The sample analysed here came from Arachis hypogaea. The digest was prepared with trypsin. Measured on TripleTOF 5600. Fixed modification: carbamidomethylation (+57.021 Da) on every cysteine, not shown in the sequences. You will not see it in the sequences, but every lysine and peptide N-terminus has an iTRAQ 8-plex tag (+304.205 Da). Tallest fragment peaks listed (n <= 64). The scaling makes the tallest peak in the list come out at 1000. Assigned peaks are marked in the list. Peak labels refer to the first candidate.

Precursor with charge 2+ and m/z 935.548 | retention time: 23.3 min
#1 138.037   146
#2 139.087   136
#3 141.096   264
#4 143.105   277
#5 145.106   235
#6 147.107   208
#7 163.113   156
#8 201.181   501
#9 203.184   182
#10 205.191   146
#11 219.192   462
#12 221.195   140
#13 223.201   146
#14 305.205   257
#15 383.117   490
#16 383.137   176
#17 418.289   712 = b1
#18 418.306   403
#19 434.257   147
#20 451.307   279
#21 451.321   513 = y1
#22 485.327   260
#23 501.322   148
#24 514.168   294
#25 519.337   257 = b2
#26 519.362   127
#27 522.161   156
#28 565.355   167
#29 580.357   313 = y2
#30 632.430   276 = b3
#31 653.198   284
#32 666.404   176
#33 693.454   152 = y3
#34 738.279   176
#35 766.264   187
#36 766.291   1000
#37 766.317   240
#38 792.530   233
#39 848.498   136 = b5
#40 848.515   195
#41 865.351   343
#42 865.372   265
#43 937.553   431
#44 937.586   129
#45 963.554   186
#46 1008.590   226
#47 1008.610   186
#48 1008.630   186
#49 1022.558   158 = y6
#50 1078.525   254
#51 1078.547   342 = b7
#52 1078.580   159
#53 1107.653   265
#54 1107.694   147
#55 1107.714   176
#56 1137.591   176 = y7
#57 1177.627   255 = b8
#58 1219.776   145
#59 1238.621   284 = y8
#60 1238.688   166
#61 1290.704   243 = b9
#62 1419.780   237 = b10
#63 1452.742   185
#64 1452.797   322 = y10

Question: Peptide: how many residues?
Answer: The peptide has 11 residues.

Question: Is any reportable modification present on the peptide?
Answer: No, none.

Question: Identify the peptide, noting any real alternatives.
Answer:
1) LTITDDDVIEK (99%)

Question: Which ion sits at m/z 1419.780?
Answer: The ion at m/z 1419.780 is b10, corresponding to the first 10 residues (LTITDDDVIE), charge 1+.